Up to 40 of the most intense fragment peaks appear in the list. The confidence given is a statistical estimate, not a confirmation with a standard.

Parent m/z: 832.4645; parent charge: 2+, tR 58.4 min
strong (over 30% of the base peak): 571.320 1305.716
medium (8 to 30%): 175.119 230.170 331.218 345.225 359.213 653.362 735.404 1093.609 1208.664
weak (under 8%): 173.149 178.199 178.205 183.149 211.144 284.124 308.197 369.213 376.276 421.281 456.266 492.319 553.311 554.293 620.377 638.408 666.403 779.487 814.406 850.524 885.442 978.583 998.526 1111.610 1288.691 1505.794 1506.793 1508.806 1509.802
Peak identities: 175.119 is y1, 183.149 is internal PL-CO, 211.144 is internal PL, 230.170 is cleaved tag, 284.124 is internal PEG, 308.197 is internal PPL, 331.218 is a1, 345.225 is y3, 359.213 is b1, 421.281 is internal PPLL, 456.266 is b2, 492.319 is internal PPLLA, 554.293 is y5-NH3, 571.320 is y5, 620.377 is internal PPLLAQ, 638.408 is a4, 653.362 is y12²⁺, 666.403 is b4, 779.487 is b5, 814.406 is y7, 850.524 is b6, 885.442 is y8, 978.583 is b7, 998.526 is y9, 1093.609 is b8, 1111.610 is y10, 1208.664 is y11, 1288.691 is y12-NH3, 1305.716 is y12
Leading candidate: [TMT6plex]-EPPLLAQDPEGIR
P(correct): 0.99
Chemical formula: C71[13C]4H123N18[15N]O23
Monoisotopic mass: 1662.9144 Da
Explained intensity: 86%
Bonds covered: 10 of 12
Species: Mus musculus
Stretches of unproven order: P9-E10, G11-I12

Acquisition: In terms of species, the sample is from Mus musculus. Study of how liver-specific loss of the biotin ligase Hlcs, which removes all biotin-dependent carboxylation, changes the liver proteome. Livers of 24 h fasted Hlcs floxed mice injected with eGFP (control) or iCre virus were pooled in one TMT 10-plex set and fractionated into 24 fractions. Conditions of this sample: run type: fraction series; material: liver; genotype: Hlcs floxed; time: 24 h fasted; tmt mix: eGFP-injected control and iCre-injected Hlcs liver knockout; fraction: 20. Enzyme used for proteolysis: trypsin. Spectra were recorded on Orbitrap Fusion Lumos using HCD fragmentation.